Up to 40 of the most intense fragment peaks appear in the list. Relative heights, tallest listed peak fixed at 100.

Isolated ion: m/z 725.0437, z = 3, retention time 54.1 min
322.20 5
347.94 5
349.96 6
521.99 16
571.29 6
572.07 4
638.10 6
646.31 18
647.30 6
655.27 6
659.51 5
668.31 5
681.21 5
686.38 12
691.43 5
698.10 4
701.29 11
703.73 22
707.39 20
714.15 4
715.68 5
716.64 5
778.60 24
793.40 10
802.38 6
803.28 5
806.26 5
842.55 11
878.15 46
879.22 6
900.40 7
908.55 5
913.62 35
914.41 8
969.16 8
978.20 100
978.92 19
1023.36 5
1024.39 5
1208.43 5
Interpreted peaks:
- 701.29: y(6)
- 900.40: y(8)
- 686.38: y(12)^2+
- 778.60: y(14)^2+
- 842.55: y(15)^2+
- 878.15: y(16)^2+
- 913.62: y(17)^2+
- 978.20: y(18)^2+
- 347.94: b(3)
- 802.38: b(8)
- 793.40: b(15)^2+
- 969.16: y(18)-H2O^2+
- 646.31: y(18)-H2O^3+
- 714.15: b(7)-NH3
Top hit: AM[Oxidation]EAAQLADDLKAQLELAQK (confidence 0.99)
Modifications: oxidation on M2; Molecular formula: C92H157N25O33S; Calculated mass: 2172.1096 Da; Error: -0.2 ppm; Bond coverage: 9 of 19; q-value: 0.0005; Taxon: Mus musculus; Observed mass: 2172.109 Da; Order not shown by the fragments: A1-M2, L7-A8, D9-K12, A13-Q14, E16-K20

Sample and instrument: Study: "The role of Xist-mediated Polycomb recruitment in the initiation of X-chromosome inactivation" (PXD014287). The sample analysed here came from Mus musculus. Sample details: strain: male embryonic stem cells, Xist-TetOP; material: differentiating embryonic stem cells; treatment: doxycycline (Xist induction); dose: 1.5 µg/ml; time: day 3 of differentiation; medium: LIF withdrawal differentiation medium (DMEM, 10% FBS); extract: Xist ChIRP pull-down, SDS-PAGE separated. Peptides were generated by digestion with trypsin. The peptides were measured on LTQ Orbitrap Velos. Fragment m/z values are accurate only to about 0.5.